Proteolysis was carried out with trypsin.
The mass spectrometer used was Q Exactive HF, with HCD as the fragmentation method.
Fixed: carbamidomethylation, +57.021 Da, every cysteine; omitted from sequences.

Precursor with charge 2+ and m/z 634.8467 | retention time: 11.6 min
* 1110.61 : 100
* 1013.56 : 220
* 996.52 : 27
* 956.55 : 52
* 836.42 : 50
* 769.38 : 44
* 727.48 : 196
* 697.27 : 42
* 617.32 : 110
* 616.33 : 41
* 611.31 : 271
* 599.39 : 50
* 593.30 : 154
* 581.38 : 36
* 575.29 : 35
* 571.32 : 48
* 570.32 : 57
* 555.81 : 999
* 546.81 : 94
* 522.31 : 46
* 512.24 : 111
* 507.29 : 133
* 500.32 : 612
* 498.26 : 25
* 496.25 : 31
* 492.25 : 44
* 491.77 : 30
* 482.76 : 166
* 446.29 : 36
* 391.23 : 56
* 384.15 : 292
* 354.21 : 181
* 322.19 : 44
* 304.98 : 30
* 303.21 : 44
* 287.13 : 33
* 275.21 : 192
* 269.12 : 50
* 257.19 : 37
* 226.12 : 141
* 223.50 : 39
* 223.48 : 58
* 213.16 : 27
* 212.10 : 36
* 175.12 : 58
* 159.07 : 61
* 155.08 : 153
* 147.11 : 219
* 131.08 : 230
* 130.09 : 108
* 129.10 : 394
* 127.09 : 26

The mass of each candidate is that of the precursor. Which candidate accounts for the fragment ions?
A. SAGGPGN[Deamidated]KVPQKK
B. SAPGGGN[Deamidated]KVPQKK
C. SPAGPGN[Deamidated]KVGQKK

Select B (SAPGGGN[Deamidated]KVPQKK).

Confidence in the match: 0.95
Peaks accounted for:
m/z 127.09: int(PG-CO)
m/z 129.10: y(1)-H2O
m/z 130.09: y(1)-NH3
m/z 131.08: a(2)
m/z 147.11: y(1)
m/z 155.08: int(PG)
m/z 159.07: b(2)
m/z 212.10: int(PGG)
m/z 226.12: int(PQ)
m/z 257.19: y(2)-H2O
m/z 269.12: int(PGGG)
m/z 275.21: y(2)
m/z 354.21: int(PQK)
m/z 384.15: int(PGGGN[Deamidated])
m/z 500.32: y(4)
m/z 507.29: y(10)++
m/z 512.24: int(PGGGN[Deamidated]K)
m/z 555.81: y(11)++
m/z 599.39: y(5)
m/z 727.48: y(6)
m/z 769.38: b(9)
m/z 956.55: y(9)
m/z 1013.56: y(10)
m/z 1110.61: y(11)